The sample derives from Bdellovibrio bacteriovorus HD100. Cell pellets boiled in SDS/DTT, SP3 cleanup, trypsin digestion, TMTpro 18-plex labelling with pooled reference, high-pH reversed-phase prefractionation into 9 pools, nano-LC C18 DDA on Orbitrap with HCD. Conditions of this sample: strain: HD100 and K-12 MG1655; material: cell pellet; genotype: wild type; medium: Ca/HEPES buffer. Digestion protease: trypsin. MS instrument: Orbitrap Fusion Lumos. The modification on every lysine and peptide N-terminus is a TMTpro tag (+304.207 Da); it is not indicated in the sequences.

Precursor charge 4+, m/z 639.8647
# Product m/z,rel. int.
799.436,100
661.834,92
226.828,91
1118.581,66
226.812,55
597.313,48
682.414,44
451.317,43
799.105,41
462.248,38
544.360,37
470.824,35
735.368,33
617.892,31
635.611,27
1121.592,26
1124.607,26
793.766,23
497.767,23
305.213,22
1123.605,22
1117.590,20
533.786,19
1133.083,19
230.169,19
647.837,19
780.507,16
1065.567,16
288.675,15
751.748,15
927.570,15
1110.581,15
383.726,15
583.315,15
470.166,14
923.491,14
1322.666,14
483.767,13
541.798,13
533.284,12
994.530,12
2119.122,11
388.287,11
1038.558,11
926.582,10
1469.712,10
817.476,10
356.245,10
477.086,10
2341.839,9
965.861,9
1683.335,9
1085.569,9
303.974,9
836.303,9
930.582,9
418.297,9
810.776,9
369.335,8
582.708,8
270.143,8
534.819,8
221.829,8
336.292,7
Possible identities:
#1 RDAFEAAQEFFGKK (high, 99%)
Modifications: only the fixed ones
Monoisotopic mass: 2555.4318 Da
Precursor error: -0.8 ppm
Matched intensity: 40%
Backbone bonds with an ion: 9 of 13
Organism: Bdellovibrio bacteriovorus
Order not shown by the fragments: R1-D2, A3-E5, G12-K13
Annotation: b2++ = 288.68 | intact tag = 305.21 | y1 = 451.32 | b5++ = 462.25 | y3++ = 470.82 | b6++ = 497.77 | b7++ = 533.28 | y4++ = 544.36 | b8++ = 597.31 | y5++ = 617.89 | parent-NH3++++ = 635.61 | b9++ = 661.83 | y6++ = 682.41 | b10++ = 735.37 | y9++ = 817.48 | b5 = 923.49 | b6 = 994.53 | b7 = 1065.57 | b9 = 1322.67 | b10 = 1469.71